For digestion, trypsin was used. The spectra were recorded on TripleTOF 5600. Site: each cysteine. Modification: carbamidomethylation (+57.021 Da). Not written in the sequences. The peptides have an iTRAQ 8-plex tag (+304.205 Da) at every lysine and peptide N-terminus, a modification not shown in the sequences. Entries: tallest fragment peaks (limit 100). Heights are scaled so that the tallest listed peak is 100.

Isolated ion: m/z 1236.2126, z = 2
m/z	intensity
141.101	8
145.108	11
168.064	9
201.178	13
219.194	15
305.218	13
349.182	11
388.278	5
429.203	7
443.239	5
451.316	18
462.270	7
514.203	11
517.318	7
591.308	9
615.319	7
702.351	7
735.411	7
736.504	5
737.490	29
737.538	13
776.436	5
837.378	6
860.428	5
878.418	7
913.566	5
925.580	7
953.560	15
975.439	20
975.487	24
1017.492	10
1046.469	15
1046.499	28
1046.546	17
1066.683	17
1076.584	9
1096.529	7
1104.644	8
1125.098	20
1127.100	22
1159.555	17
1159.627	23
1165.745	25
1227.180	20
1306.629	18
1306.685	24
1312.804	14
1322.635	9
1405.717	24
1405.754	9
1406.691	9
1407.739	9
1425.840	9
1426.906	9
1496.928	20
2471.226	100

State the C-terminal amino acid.
Arginine, symbol R.

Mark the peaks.
349.182 = y3 +SSR, 462.270 = y4 +I, 591.308 = y5 +E, 878.418 = y8 +TGE, 975.487 = y9 +P, 1046.499 = y10 +A, 1306.685 = y12 +FI, 1405.717 = y13 +V, 1066.683 = b4, 1165.745 = b5 +V, 1312.804 = b6 +F, 1496.928 = b8 +IA, 702.351 = y6-H2O, 860.428 = y8-H2O, 925.580 = a3, 1227.180 = prec-H2O^2

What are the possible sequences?
KSEIVFIAPTGEEISSR
Match confidence: confident
Not ruled out: none